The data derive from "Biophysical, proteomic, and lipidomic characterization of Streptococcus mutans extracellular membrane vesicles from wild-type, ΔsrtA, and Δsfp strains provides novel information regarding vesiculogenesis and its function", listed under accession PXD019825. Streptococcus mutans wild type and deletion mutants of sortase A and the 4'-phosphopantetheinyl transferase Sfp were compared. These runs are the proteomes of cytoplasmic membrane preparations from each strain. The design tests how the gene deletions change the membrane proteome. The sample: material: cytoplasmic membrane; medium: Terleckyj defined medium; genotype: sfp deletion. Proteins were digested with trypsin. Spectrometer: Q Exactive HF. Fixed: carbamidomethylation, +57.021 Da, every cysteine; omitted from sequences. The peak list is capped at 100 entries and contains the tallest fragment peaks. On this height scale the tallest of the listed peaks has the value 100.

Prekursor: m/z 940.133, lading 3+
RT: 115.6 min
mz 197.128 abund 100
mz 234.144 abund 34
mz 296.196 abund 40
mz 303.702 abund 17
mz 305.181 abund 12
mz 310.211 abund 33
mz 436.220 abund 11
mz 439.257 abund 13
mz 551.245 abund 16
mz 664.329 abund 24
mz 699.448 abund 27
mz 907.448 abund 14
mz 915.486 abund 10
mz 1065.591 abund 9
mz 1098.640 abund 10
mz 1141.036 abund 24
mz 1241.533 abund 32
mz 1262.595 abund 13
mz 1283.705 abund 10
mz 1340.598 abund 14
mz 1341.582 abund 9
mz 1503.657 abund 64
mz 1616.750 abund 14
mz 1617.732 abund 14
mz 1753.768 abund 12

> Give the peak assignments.
234.144 y2, 305.181 y3, 436.220 y4, 551.245 y5, 664.329 y6, 1241.533 y11, 1340.598 y12, 1503.657 y13, 1616.750 y14, 1141.036 y21(2+), 197.128 b2, 296.196 b3, 1065.591 b11, 310.211 int. PVI

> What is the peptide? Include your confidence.
VPVIETGVGNVHIYVDEFADLDMASK (0.99)